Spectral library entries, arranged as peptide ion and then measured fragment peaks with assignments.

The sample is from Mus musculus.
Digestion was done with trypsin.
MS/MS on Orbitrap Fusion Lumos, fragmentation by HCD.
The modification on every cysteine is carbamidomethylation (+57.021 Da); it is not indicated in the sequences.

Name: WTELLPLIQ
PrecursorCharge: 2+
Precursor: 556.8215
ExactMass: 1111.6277
mzs: [120.080,130.049,130.573,147.076,155.070,159.092,163.111,173.495,178.052,183.149,187.131,190.122,210.024,211.143,260.160,271.669,316.215,324.229,344.179,357.275,397.216,399.164,417.179,470.296,485.242,530.263,598.322,615.351,627.316,643.341,740.391,800.399,853.496]
intensities: [7,43,5,81,10,13,6,100,12,8,6,7,19,18,30,6,6,12,8,14,6,10,7,23,11,12,9,11,9,15,10,7,8]
assignment: [null,"y1-17",null,"y1",null,"Imm-W",null,null,null,"internal LP-28",null,null,null,"internal LP","y2",null,null,"internal LLP","internal TEL",null,null,"b3-18","b3","y4",null,"b4",null,"a5",null,"b5","b6",null,"b7"]
Estimated probability: 0.99

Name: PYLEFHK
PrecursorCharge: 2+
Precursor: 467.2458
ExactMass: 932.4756
mzs: [120.080,129.102,130.085,136.075,147.112,156.076,173.495,175.118,178.052,185.091,199.179,201.122,206.029,207.112,210.024,211.008,216.114,225.097,229.118,233.128,243.133,249.160,253.093,256.021,257.138,261.123,265.154,266.161,284.170,285.133,290.159,291.162,324.166,333.186,338.182,414.178,420.219,422.239,431.240,491.257,499.263,503.249,527.262,542.271,545.269,550.274,560.282,590.326,591.327,615.281,617.759,643.289,647.327,650.320,655.356,662.327,673.367,690.329,703.417,704.412,707.358,708.338,818.416,836.430]
intensities: [20,29,20,41,32,7,25,18,42,9,17,25,16,17,50,11,7,26,12,100,7,8,10,26,8,32,9,21,39,19,10,18,12,11,20,9,33,14,18,11,10,7,11,8,7,9,17,11,18,8,11,14,47,7,10,12,50,10,7,15,9,11,8,53]
assignment: ["Imm-F","y1-18","y1-17","Imm-Y","y1",null,null,null,null,null,null,null,null,null,null,null,null,null,null,"a2",null,null,null,null,null,"b2",null,"y2-18","y2",null,null,null,null,null,null,"internal EFH",null,null,"y3",null,null,"b4","internal LEFH","y4-18",null,null,"y4",null,null,null,null,null,null,"b5","y5-18",null,"y5",null,null,null,null,null,"y6-18","y6"]
Estimated probability: 0.99